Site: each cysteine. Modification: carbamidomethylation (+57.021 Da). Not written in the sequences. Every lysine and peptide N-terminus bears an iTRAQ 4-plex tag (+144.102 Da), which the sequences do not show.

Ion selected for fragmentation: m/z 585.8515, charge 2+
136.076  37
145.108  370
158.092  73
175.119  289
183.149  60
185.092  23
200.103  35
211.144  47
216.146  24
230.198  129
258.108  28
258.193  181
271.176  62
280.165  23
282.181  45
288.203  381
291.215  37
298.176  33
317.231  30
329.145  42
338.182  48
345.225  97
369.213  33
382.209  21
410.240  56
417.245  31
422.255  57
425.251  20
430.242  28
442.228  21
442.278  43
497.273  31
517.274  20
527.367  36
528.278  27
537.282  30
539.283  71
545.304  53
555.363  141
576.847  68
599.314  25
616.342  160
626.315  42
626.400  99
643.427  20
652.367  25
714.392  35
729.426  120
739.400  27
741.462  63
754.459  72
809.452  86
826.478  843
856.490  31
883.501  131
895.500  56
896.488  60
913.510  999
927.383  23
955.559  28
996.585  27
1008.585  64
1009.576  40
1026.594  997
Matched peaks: 175.119 = y1+ +R, 288.203 = y2+ +L, 417.245 = y3+ +E, 545.304 = y4+ +Q, 616.342 = y5+ +A, 729.426 = y6+ +L, 826.478 = y7+ +P, 913.510 = y8+ +S, 258.193 = b1+ +L, 345.225 = b2+ +S, 442.278 = b3+ +P, 555.363 = b4+ +L, 626.400 = b5+ +A, 754.459 = b6+ +Q, 883.501 = b7+ +E, 996.585 = b8+ +L, 158.092 = y1-NH3+, 271.176 = y2-NH3+, 528.278 = y4-NH3+, 599.314 = y5-NH3+, 809.452 = y7-NH3+, 895.500 = y8-H2O+, 896.488 = y8-NH3+, 230.198 = a1+, 317.231 = a2+, 527.367 = a4+, 576.847 = prec-H2O++, 183.149 = PL-CO internal, 185.092 = SP internal, 200.103 = AQ internal, 211.144 = PL internal, 258.108 = QE internal, 280.165 = SPL-H2O internal, 282.181 = PLA internal, 298.176 = SPL internal, 329.145 = AQE internal, 369.213 = SPLA internal, 410.240 = PLAQ internal, 442.228 = LAQE internal, 539.283 = PLAQE internal, 652.367 = PLAQEL internal, 145.108 = whole tag
Top hit: LSPLAQELR - high, 99%
Calculated monoisotopic mass: 1169.6890 Da | Precursor error: -0.5 ppm | Backbone bonds with an ion: 8 of 8 | Taxon: Bos taurus

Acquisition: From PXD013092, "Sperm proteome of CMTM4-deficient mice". Sample organism: Mus musculus. Experimental condition: material: sperm; itraq mix: Cmtm4 knockout and wild type. For digestion, trypsin was used. Recorded on Q Exactive.